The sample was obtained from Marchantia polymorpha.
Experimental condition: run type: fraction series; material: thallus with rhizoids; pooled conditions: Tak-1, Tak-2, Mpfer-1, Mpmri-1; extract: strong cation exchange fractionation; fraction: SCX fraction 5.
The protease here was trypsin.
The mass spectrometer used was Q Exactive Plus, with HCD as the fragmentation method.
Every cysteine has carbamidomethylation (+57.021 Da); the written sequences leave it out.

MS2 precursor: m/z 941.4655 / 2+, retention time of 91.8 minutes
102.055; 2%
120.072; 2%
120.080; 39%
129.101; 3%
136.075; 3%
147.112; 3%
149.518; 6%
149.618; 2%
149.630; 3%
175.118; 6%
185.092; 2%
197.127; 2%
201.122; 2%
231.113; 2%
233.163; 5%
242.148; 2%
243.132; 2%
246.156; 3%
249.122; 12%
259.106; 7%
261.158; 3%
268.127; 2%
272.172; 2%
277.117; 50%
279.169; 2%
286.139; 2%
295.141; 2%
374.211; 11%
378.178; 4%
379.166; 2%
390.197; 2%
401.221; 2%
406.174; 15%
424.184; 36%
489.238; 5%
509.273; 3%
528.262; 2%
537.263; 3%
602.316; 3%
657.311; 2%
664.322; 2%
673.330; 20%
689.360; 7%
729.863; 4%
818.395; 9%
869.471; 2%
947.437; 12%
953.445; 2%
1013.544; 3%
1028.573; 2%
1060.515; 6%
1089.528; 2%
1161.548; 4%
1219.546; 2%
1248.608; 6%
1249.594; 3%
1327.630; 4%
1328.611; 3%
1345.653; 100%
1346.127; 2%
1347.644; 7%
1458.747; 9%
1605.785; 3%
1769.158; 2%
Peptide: EFFLPSTLEESIDQAR (secure)
Modifications: none
Intensity explained: 85%
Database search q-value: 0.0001
Neutral mass: 1880.916 Da
Residues whose order the peaks leave open: E1-F2
Peak labels:
y12+ 1345.65
b2+ 277.12
F immonium 120.08
b3+ 424.18
y12++ 673.33
b3-H2O+ 406.17
y8+ 947.44
a2+ 249.12
y3+ 374.21
y13+ 1458.75
y7+ 818.40
y6+ 689.36
b2-H2O+ 259.11
y11+ 1248.61
y9+ 1060.52
y1+ 175.12
y4+ 489.24
internal FL-CO 233.16
y12-H2O+ 1327.63
y10+ 1161.55
y13++ 729.86
a4+ 509.27
b4+ 537.26
internal FL 261.16
y5+ 602.32
y2+ 246.16
y14+ 1605.79
y12-NH3+ 1328.61
y12-H2O++ 664.32
internal FF 295.14
internal SI 201.12
internal PSTLE 528.26
internal PST-H2O 268.13
a1+ 102.06
internal PS 185.09
internal LE 243.13
internal PST 286.14